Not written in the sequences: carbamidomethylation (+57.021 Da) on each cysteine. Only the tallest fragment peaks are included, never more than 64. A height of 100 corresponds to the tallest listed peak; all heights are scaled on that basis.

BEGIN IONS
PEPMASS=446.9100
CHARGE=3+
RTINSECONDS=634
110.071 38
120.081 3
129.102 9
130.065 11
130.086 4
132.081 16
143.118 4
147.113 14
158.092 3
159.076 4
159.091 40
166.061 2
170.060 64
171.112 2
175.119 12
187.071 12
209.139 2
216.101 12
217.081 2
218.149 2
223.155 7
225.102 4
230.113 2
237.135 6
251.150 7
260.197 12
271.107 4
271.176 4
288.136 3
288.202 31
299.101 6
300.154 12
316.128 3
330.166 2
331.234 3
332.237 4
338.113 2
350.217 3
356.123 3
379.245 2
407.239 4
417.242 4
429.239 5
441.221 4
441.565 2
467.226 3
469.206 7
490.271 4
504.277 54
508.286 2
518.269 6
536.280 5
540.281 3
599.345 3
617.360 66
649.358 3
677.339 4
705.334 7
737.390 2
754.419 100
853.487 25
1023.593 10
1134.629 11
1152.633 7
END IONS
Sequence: WEGLVHISELR, 99%
PTMs: none
Elemental formula: C61H95N17O17
Monoisotopic mass: 1337.7092 Da
Assignments:
110.071 imm(H)
143.118 int(GL-CO)
158.092 y1-NH3
159.076 int(EG-CO)
159.091 imm(W)
171.112 int(GL)
175.119 y1
187.071 int(EG)
209.139 int(VH-CO)
217.081 int(SE)
223.155 int(HI-CO)
237.135 int(VH)
251.150 int(HI)
271.176 y2-NH3
288.136 a2
288.202 y2
300.154 int(EGL)
316.128 b2
330.166 int(ISE)
350.217 int(LVH)
407.239 int(GLVH)
417.242 y3
467.226 int(HISE)
504.277 y4
599.345 y5-H2O
617.360 y5
737.390 y6-NH3
754.419 y6
853.487 y7
1023.593 y9
1134.629 y10-H2O
1152.633 y10

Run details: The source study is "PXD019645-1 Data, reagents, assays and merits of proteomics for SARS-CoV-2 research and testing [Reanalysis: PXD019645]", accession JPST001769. The digesting enzyme was trypsin. Note that the instrument was Orbitrap Fusion Lumos.